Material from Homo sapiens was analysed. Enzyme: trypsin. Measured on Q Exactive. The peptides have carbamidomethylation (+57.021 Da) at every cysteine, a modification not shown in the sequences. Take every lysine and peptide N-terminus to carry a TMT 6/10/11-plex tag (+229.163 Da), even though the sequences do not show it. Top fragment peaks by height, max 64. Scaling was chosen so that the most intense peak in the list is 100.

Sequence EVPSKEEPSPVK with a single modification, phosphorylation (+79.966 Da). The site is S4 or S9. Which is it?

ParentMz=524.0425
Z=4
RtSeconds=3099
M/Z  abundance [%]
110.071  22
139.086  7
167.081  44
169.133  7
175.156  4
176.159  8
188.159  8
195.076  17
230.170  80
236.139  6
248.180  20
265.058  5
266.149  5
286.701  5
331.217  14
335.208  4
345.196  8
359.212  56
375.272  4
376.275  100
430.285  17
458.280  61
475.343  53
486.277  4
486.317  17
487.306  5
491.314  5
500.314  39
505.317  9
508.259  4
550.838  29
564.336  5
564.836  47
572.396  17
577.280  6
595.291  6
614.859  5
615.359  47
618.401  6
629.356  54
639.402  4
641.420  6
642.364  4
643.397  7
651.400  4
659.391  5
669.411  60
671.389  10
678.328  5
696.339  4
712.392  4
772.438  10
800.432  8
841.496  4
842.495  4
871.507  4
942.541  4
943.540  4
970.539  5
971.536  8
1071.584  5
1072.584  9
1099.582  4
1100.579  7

The peptide is EVPSKEEPS[+79.9663]PVK, with the modification on S9. The evidence from b5^2 at 500.314, b6^2 at 564.836 and b7^2 at 629.356 fits S9 and not S4.

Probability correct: 99%
Ions assigned: cleaved tag (230.17), PS[+79.9663] internal (265.06), y3^2 (286.70), a1 (331.22), b1 (359.21), y1 (376.28), a2 (430.29), b2 (458.28), y2 (475.34), KE internal (487.31), b5-H2O^2 (491.31), b5^2 (500.31), b6^2 (564.84), y3 (572.40), b7^2 (629.36), y4-H3PO4 (641.42), b4 (642.36), PSKE internal (671.39), b9-H3PO4^2 (712.39), PSKEE internal (800.43)